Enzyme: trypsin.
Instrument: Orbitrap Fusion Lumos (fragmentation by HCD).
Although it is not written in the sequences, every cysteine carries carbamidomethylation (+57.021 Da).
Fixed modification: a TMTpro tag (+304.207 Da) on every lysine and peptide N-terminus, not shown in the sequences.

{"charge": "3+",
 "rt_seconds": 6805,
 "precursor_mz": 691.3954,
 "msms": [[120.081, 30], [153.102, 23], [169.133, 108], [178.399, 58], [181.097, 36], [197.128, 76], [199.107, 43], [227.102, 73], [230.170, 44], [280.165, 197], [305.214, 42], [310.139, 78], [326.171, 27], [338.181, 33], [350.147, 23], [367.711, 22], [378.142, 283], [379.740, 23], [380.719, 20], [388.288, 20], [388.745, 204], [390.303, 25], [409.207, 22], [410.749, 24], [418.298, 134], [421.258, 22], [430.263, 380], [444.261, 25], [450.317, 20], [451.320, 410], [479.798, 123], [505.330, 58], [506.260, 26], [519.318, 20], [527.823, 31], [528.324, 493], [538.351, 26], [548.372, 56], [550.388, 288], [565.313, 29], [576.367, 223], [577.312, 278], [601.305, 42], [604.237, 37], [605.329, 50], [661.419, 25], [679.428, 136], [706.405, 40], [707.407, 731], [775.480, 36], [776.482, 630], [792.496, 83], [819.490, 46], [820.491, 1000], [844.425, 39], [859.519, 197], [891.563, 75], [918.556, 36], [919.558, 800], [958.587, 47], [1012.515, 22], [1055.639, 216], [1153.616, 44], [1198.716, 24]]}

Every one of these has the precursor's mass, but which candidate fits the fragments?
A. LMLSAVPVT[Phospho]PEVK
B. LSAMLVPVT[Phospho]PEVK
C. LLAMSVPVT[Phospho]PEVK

Answer: B (LSAMLVPVT[Phospho]PEVK).

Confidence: confident, 99%
Fragment ions: 169.13: internal VP-28, 197.13: internal VP, 199.11: internal PE-28, 227.10: internal PE, 305.21: intact tag, 326.17: internal PEV, 378.14: internal PVT[Phospho], 379.74: y4-18^2, 388.75: y4^2, 390.30: a1, 418.30: b1, 430.26: y5-98^2, 451.32: y1, 479.80: y6-98^2, 505.33: b2, 528.32: y7-98^2, 548.37: a3, 550.39: y2, 576.37: b3, 577.31: y7^2, 604.24: internal PVT[Phospho]PE, 661.42: y3-18, 679.43: y3, 707.41: b4, 776.48: y4, 792.50: a5, 820.49: b5, 859.52: y5-98, 891.56: a6, 919.56: b6, 958.59: y6-98, 1055.64: y7-98, 1153.62: y7, 1198.72: b9-98